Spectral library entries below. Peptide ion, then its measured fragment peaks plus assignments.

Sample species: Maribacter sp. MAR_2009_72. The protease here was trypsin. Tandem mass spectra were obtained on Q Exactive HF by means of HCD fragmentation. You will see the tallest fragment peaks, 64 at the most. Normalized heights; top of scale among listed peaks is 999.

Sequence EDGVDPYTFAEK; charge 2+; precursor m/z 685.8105
mz:101.071 ab:79
mz:102.055 ab:111 a1
mz:104.053 ab:65
mz:110.071 ab:211
mz:120.081 ab:205 imm F
mz:129.102 ab:642 y1-18
mz:130.086 ab:138 y1-17
mz:132.077 ab:130
mz:136.076 ab:404 imm Y
mz:143.118 ab:72
mz:147.113 ab:300 y1
mz:157.096 ab:76 internal-GV
mz:159.091 ab:148
mz:175.119 ab:224
mz:181.060 ab:61
mz:199.072 ab:121
mz:212.103 ab:68
mz:217.081 ab:68 a2
mz:226.082 ab:124
mz:226.118 ab:83
mz:227.066 ab:280 b2-18
mz:230.076 ab:101
mz:233.127 ab:94
mz:243.109 ab:257
mz:245.077 ab:119 b2
mz:256.092 ab:93
mz:258.144 ab:140 y2-18
mz:272.125 ab:119 internal-DGV
mz:276.156 ab:173 y2
mz:284.087 ab:105 b3-18
mz:302.099 ab:236 b3
mz:337.151 ab:530
mz:342.178 ab:140
mz:344.159 ab:82 internal-PYT-18
mz:347.193 ab:158 y3
mz:355.161 ab:482
mz:356.160 ab:69
mz:362.169 ab:63 internal-PYT
mz:373.167 ab:89
mz:383.156 ab:124 b4-18
mz:411.203 ab:120
mz:428.215 ab:155 y7^2
mz:494.261 ab:129 y4
mz:498.178 ab:62 b5-18
mz:514.295 ab:66
mz:550.305 ab:87
mz:561.329 ab:95
mz:570.305 ab:149
mz:580.273 ab:80 internal-PYTFA
mz:595.308 ab:240 y5
mz:668.317 ab:86
mz:695.300 ab:66
mz:708.297 ab:98
mz:709.313 ab:91
mz:747.437 ab:128
mz:758.363 ab:108
mz:824.341 ab:61
mz:855.425 ab:999 y7
mz:865.458 ab:72
mz:962.538 ab:72
mz:970.450 ab:488 y8
mz:1029.598 ab:146
mz:1030.584 ab:73
mz:1128.658 ab:72
Est. probability: 99%

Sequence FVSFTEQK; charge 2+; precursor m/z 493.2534
mz:70.066 ab:69
mz:72.081 ab:282 imm V
mz:72.085 ab:20
mz:74.060 ab:16 imm T
mz:82.149 ab:19
mz:84.045 ab:21 imm E-18
mz:84.081 ab:67 imm K-17
mz:86.097 ab:178
mz:101.071 ab:29 imm Q
mz:102.055 ab:16 imm E
mz:110.071 ab:126
mz:116.070 ab:26
mz:120.081 ab:999 imm F
mz:120.095 ab:15
mz:129.102 ab:135 y1-18
mz:130.086 ab:27 y1-17
mz:136.075 ab:39
mz:138.066 ab:21
mz:147.112 ab:67 y1
mz:175.119 ab:39
mz:187.107 ab:15 internal-VS
mz:187.144 ab:20
mz:207.113 ab:54 internal-SF-28
mz:213.375 ab:26
mz:215.139 ab:39
mz:219.149 ab:914 a2
mz:223.155 ab:27
mz:231.096 ab:24 internal-TE
mz:235.107 ab:52 internal-SF
mz:239.150 ab:17
mz:240.096 ab:15
mz:240.134 ab:25
mz:247.143 ab:168 b2
mz:251.149 ab:21
mz:257.159 ab:61 y2-18
mz:258.144 ab:98 y2-17
mz:275.171 ab:99 y2
mz:279.144 ab:16
mz:304.082 ab:15
mz:316.168 ab:14 b3-18
mz:318.143 ab:32 internal-SFT-18
mz:334.181 ab:29 b3
mz:336.155 ab:45 internal-SFT
mz:344.182 ab:14
mz:359.156 ab:36 internal-TEQ
mz:362.182 ab:77
mz:369.176 ab:13
mz:380.192 ab:291
mz:386.202 ab:64 y3-18
mz:392.227 ab:20
mz:404.215 ab:36 y3
mz:447.186 ab:36
mz:447.276 ab:15
mz:465.199 ab:30 internal-SFTE
mz:465.278 ab:21
mz:476.273 ab:25
mz:482.225 ab:17
mz:505.261 ab:113 y4
mz:593.914 ab:13
mz:628.371 ab:13
mz:652.333 ab:55 y5
mz:721.350 ab:32 y6-18
mz:739.360 ab:440 y6
mz:838.430 ab:38 y7
Est. probability: 99%

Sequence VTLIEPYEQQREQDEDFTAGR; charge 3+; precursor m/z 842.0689
mz:173.128 ab:71 a2
mz:175.119 ab:26 y1
mz:183.114 ab:81 b2-18
mz:185.093 ab:22
mz:199.181 ab:95 internal-LI-28
mz:201.123 ab:115 b2
mz:215.140 ab:80 internal-TL
mz:224.103 ab:21
mz:227.176 ab:70 internal-LI
mz:242.113 ab:49
mz:243.134 ab:43 internal-IE
mz:272.172 ab:33
mz:295.078 ab:25
mz:296.197 ab:362 b3-18
mz:304.090 ab:51
mz:305.182 ab:24
mz:312.156 ab:21
mz:313.187 ab:66
mz:314.209 ab:81 b3
mz:328.222 ab:36 internal-TLI
mz:341.183 ab:25
mz:399.297 ab:56 a4
mz:409.222 ab:21
mz:425.238 ab:31
mz:427.294 ab:40 b4
mz:443.244 ab:28
mz:457.266 ab:41 internal-TLIE
mz:551.292 ab:147 y5
mz:656.959 ab:81
mz:666.323 ab:33 y6
mz:707.382 ab:28
mz:719.820 ab:27
mz:720.316 ab:41
mz:726.335 ab:22 y12^2
mz:790.359 ab:52 y13^2
mz:795.359 ab:100 y7
mz:796.373 ab:27
mz:802.375 ab:55
mz:824.407 ab:21
mz:832.903 ab:31
mz:854.876 ab:23 y14^2
mz:855.374 ab:30 y14^2+i
mz:910.403 ab:24 y8
mz:936.429 ab:31 y15^2
mz:936.920 ab:42
mz:975.930 ab:23 y16-18^2
mz:976.427 ab:50 y16-17^2
mz:984.938 ab:999 y16^2
mz:997.496 ab:23
mz:1040.453 ab:110 y17-18^2
mz:1047.482 ab:51
mz:1049.459 ab:436 y17^2
mz:1106.000 ab:302 y18^2
mz:1162.548 ab:214 y19^2
mz:1174.519 ab:30
mz:1193.577 ab:33
mz:1194.568 ab:60
mz:1213.071 ab:40 y20^2
mz:1253.614 ab:29
mz:1303.566 ab:32
mz:1328.608 ab:25
mz:1341.626 ab:68
mz:1418.589 ab:35
mz:1547.651 ab:24
Est. probability: 99%

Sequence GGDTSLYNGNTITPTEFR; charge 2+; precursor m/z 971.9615
mz:136.075 ab:102 imm Y
mz:156.958 ab:39
mz:169.097 ab:56
mz:175.119 ab:117 y1
mz:217.080 ab:46 internal-DT
mz:228.098 ab:40
mz:275.207 ab:46
mz:284.160 ab:58
mz:304.088 ab:63
mz:322.187 ab:262 y2
mz:331.124 ab:94 b4
mz:343.162 ab:54
mz:359.154 ab:73
mz:365.109 ab:46
mz:393.138 ab:44
mz:395.155 ab:42
mz:399.187 ab:55
mz:400.144 ab:71 b5-18
mz:418.154 ab:81 b5
mz:450.200 ab:38
mz:468.207 ab:56
mz:478.191 ab:41
mz:495.216 ab:62
mz:496.202 ab:74
mz:503.246 ab:39 a6
mz:513.231 ab:138 b6-18
mz:531.239 ab:127 b6
mz:562.262 ab:48
mz:632.295 ab:62
mz:649.330 ab:999 y5
mz:658.278 ab:62
mz:676.292 ab:78 b7-18
mz:690.354 ab:44
mz:694.300 ab:74 b7
mz:706.348 ab:80
mz:750.378 ab:689 y6
mz:773.309 ab:39
mz:856.981 ab:51
mz:863.461 ab:224 y7
mz:873.460 ab:40
mz:928.462 ab:59
mz:954.461 ab:49
mz:962.971 ab:44
mz:963.516 ab:85
mz:964.035 ab:47
mz:964.505 ab:235 y8
mz:1062.043 ab:60
mz:1062.536 ab:87
mz:1078.542 ab:168 y9
mz:1118.554 ab:53 y10-17
mz:1135.574 ab:507 y10
mz:1136.560 ab:195
mz:1198.623 ab:41
mz:1205.573 ab:40
mz:1231.595 ab:67 y11-18
mz:1232.590 ab:141 y11-17
mz:1249.617 ab:734 y11
mz:1253.743 ab:111
mz:1395.663 ab:130 y12-17
mz:1412.678 ab:698 y12
mz:1457.771 ab:40
mz:1525.773 ab:121 y13
mz:1526.754 ab:96
mz:1612.794 ab:82 y14
Est. probability: 99%